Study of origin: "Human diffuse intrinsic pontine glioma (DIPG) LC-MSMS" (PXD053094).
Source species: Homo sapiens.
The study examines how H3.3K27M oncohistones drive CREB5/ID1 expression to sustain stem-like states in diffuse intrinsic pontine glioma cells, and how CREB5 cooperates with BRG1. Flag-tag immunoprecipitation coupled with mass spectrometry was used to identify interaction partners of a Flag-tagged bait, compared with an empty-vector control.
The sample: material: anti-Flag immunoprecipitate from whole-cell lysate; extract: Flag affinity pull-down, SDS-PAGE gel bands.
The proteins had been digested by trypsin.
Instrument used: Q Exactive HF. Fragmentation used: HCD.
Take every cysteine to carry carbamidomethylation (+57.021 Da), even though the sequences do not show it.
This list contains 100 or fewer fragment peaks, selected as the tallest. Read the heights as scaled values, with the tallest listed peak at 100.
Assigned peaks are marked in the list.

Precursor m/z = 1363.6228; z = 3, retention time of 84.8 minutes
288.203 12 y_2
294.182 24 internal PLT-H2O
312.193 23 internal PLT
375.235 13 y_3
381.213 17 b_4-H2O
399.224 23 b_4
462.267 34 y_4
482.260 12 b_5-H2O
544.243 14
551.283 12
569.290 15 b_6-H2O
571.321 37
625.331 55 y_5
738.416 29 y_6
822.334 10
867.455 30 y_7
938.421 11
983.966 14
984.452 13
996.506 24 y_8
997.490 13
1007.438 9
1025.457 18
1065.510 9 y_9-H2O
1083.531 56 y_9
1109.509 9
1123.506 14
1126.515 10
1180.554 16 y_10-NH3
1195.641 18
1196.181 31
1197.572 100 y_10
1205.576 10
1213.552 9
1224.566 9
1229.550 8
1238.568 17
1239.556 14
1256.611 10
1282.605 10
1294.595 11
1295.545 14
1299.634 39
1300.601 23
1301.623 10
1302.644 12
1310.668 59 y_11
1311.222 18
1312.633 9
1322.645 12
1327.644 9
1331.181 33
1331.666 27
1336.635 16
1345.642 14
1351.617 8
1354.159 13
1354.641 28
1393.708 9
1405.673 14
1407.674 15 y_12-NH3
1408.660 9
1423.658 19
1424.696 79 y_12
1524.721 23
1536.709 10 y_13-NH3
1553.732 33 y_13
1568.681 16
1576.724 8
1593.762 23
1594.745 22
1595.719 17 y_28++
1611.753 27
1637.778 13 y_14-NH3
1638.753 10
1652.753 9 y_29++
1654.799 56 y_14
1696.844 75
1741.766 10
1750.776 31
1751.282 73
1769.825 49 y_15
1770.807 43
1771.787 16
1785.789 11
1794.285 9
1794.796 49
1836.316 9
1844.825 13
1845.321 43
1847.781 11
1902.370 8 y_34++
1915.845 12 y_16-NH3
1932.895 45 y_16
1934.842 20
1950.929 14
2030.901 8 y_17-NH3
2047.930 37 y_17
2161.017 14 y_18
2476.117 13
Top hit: TSPLTSPTNCSHGGLSPSM[+15.9949]LDYDTENLNSEEIYSSLR (high, 98%)
Mods: oxidation on M19
Chemical formula: C170H266N46O67S2
Explained intensity: 44%
Cleavages seen: 21 of 36
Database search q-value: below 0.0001
Precursor neutral mass: 4087.847 Da